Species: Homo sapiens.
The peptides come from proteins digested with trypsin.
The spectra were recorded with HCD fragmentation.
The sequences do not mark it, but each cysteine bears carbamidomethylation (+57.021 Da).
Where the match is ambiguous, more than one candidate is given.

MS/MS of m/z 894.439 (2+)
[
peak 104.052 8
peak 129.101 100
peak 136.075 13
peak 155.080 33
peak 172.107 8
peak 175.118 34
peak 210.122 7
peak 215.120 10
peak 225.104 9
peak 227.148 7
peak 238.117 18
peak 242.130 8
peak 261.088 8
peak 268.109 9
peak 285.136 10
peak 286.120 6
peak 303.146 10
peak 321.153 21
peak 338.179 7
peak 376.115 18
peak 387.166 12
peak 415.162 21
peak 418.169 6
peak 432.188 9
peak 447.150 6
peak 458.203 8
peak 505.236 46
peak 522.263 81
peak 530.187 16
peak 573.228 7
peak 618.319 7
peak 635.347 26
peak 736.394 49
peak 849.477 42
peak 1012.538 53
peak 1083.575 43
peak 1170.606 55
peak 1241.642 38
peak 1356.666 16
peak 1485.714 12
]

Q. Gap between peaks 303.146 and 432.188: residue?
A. The gap amounts to 129.042; the matching residue is glutamate (E) at residue mass 129.043.

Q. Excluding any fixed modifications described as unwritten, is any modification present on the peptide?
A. Yes. Modification list: carbamylation on the N-terminus.

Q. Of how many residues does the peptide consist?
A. It contains 15 residues.

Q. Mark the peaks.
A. 175.118 is y1 +R, 338.179 is y2 +Y, 522.263 is y4 +PS, 635.347 is y5 +L, 736.394 is y6 +T, 849.477 is y7 +L, 1012.538 is y8 +Y, 1083.575 is y9 +A, 1170.606 is y10 +S, 1241.642 is y11 +A, 1356.666 is y12 +D, 1485.714 is y13 +E, 172.107 is b1 +[+43.0058]-K, 303.146 is b2 +M, 432.188 is b3 +E, 321.153 is y2-NH3, 505.236 is y4-NH3, 618.319 is y5-NH3, 285.136 is b2-H2O, 286.120 is b2-NH3, 415.162 is b3-NH3, 530.187 is b4-NH3, 261.088 is internal ME, 376.115 is internal MED, 447.150 is internal MEDA, 104.052 is Imm-M, 136.075 is Imm-Y

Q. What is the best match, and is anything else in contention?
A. [+43.0058]-KMEDASAYLTLPSYR
Reliability: 99%
Close rivals: -

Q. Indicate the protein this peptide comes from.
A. Dedicator of cytokinesis protein 2 (DOCK2, Q92608), residues 558 to 572.